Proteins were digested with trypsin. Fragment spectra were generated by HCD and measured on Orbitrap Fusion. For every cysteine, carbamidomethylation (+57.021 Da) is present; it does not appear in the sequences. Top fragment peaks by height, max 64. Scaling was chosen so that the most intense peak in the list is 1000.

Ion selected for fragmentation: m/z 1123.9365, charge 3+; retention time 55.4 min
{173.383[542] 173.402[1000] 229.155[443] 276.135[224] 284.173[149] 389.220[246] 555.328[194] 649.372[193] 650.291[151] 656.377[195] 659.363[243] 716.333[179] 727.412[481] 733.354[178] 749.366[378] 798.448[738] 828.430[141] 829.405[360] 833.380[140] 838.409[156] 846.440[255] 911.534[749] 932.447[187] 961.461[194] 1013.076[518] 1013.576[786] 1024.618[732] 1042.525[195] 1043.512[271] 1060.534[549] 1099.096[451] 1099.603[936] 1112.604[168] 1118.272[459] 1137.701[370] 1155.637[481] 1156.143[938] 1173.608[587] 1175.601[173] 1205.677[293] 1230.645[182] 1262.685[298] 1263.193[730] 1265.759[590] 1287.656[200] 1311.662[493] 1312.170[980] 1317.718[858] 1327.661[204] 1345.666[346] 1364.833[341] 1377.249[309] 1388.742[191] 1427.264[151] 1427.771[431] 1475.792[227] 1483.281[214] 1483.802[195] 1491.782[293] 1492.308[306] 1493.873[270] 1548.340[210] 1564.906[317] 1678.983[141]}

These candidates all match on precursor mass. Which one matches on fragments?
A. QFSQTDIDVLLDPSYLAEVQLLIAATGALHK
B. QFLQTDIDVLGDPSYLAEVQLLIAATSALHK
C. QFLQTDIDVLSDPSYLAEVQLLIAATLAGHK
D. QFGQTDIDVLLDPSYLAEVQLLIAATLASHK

B; QFLQTDIDVLGDPSYLAEVQLLIAATSALHK.

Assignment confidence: confident, 99%
Annotation: b2 (276.135); y2 (284.173); b3 (389.220); y5 (555.328); y6 (656.377); b6-17 (716.333); y7 (727.412); b6 (733.354); y8 (798.448); b7-18 (828.430); b7-17 (829.405); b7 (846.440); y9 (911.534); b8 (961.461); y19^2+ (1013.076); y19^2+ isotope (1013.576); y10 (1024.618); b9-18 (1042.525); b9-17 (1043.512); b9 (1060.534); y21^2+ (1099.096); y21^2+ isotope (1099.603); prec-17^3+ (1118.272); y11 (1137.701); y22^2+ (1155.637); y22^2+ isotope (1156.143); b10 (1173.608); b11 (1230.645); y24^2+ (1262.685); y24^2+ isotope (1263.193); y12 (1265.759); b12-18 (1327.661); b12 (1345.666); y13 (1364.833); y27^2+ (1427.264); y27^2+ isotope (1427.771); y14 (1493.873); y15 (1564.906)